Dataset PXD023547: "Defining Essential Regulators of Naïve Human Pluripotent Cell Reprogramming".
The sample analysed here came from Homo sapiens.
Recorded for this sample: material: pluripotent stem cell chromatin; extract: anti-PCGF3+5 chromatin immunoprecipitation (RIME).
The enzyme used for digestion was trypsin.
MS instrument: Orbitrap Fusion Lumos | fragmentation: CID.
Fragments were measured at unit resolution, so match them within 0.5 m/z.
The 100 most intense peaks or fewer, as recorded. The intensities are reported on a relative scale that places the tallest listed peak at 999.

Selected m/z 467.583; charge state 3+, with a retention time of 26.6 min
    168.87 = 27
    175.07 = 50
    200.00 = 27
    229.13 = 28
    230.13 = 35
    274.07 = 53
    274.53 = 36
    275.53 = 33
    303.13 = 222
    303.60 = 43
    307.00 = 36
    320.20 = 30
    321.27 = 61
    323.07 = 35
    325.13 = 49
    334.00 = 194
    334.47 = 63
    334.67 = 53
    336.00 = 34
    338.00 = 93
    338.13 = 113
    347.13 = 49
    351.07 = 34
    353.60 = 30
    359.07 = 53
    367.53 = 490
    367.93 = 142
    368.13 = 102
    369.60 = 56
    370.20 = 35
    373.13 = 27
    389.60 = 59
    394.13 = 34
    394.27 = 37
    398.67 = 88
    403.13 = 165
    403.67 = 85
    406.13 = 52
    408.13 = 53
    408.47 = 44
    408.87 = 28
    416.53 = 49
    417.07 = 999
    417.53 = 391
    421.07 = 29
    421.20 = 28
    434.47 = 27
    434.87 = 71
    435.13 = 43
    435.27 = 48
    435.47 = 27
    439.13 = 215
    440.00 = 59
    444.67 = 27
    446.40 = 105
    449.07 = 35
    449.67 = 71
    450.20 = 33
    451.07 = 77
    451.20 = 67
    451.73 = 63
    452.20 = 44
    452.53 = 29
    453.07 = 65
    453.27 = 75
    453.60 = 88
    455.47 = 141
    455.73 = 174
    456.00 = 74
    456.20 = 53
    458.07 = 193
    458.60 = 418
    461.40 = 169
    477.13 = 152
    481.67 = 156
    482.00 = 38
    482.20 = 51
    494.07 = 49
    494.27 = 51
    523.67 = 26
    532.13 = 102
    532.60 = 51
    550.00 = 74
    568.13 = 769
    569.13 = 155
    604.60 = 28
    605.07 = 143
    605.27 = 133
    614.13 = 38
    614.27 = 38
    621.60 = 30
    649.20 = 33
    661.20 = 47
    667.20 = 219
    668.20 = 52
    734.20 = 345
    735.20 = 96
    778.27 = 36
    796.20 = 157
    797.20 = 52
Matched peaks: 175.07 is y1, 334.00 is y5 2+, 338.13 is y2, 367.53 is b4 2+, 398.67 is y6 2+, 406.13 is b1, 417.07 is b5 2+, 439.13 is y3, 440.00 is y3 M+1, 453.60 is y7-H2O 2+, 477.13 is b2, 481.67 is b6 2+, 532.13 is b7 2+, 568.13 is y4, 569.13 is y4 M+1, 605.27 is b3, 667.20 is y5, 668.20 is y5 M+1, 734.20 is b4, 735.20 is b4 M+1, 796.20 is y6, 797.20 is y6 M+1
Best candidate: [TMTpro]-TAQEVETYR
Confidence: near certain
Other contenders: n/a
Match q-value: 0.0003 | Protein: Probable ATP-dependent RNA helicase DDX5 (DDX5, P17844) | Position in protein: 69-77 | Protein's organism: Homo sapiens | Precursor neutral mass: 1399.727 Da